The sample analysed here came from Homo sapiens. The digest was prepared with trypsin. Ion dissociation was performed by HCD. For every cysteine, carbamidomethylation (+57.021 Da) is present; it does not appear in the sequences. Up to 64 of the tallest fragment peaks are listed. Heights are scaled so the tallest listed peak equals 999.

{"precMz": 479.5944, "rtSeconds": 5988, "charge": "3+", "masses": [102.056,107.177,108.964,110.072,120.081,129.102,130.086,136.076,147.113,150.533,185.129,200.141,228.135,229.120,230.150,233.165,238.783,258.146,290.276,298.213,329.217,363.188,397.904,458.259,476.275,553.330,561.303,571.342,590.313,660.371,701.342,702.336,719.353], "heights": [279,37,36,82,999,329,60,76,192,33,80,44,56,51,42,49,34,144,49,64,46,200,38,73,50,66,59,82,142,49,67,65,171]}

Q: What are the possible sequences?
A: TKVELFENLSEK
Confidence: firm, 99%

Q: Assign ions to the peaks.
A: 147.113 y1; 363.188 y3; 476.275 y4; 590.313 y5; 719.353 y6; 230.150 b2; 329.217 b3; 458.259 b4; 571.342 b5; 129.102 y1-H2O; 130.086 y1-NH3; 258.146 y2-H2O; 701.342 y6-H2O; 702.336 y6-NH3; 553.330 b5-H2O; 200.141 internal NL-CO; 228.135 internal NL; 229.120 internal VE; 102.056 imm. E; 120.081 imm. F